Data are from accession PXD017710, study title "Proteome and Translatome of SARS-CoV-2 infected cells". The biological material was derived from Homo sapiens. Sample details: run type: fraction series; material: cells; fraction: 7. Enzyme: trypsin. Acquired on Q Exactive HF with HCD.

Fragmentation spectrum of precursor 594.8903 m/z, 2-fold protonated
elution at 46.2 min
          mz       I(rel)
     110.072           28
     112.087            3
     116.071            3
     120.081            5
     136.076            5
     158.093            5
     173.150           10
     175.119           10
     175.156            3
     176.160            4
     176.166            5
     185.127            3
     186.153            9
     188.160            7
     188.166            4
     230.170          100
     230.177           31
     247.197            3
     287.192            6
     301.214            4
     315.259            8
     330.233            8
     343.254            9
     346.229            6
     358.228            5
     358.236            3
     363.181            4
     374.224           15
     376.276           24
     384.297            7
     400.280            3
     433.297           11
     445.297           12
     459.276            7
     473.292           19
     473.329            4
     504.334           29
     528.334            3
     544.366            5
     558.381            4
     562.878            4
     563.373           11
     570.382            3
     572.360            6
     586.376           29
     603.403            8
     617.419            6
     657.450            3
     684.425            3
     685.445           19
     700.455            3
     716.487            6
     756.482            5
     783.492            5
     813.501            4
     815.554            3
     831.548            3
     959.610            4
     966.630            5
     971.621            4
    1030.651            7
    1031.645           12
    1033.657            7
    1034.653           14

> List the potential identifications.
[TMT6plex]-GSVLVAGK[TMT6plex] (prob. 99%)

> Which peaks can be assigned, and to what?
230.170 is intact tag | 287.192 is b1 | 346.229 is a2 | 374.224 is b2 | 376.276 is y1 | 433.297 is y2 | 445.297 is a3 | 473.292 is b3 | 504.334 is y3 | 558.381 is a4 | 586.376 is b4 | 603.403 is y4 | 657.450 is a5 | 685.445 is b5 | 716.487 is y5 | 756.482 is b6 | 813.501 is b7 | 815.554 is y6